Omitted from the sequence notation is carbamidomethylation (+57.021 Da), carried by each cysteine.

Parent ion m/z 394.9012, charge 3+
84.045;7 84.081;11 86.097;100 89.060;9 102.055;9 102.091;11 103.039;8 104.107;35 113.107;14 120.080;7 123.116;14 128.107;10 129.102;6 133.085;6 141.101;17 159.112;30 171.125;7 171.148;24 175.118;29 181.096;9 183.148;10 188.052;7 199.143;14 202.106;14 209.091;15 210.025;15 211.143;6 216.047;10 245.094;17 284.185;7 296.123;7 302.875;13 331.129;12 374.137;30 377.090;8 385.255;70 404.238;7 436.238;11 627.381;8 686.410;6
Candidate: VVLPM[Oxidation]ELPIR, probability 99%
Formula: C54H95N13O14S
Error: -2.1 ppm
Neutral mass: 1181.682 Da
Peak identities: y1+ (175.118); y3+ (385.255); y5+ (627.381); y7++ (436.238); b2+ (199.143); y7-CH4SO++ (404.238); a2+ (171.148); int(PM[Oxidation]E) (374.137); imm. E-H2O (84.045); imm. L/I (86.097); imm. E (102.055)

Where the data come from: The sample was taken from Mus musculus. Sample conditions: genotype: wild type; treatment: anti-MCCA antibody pull-down. Proteins were digested with trypsin. Note that the data were acquired on Q Exactive with HCD fragmentation.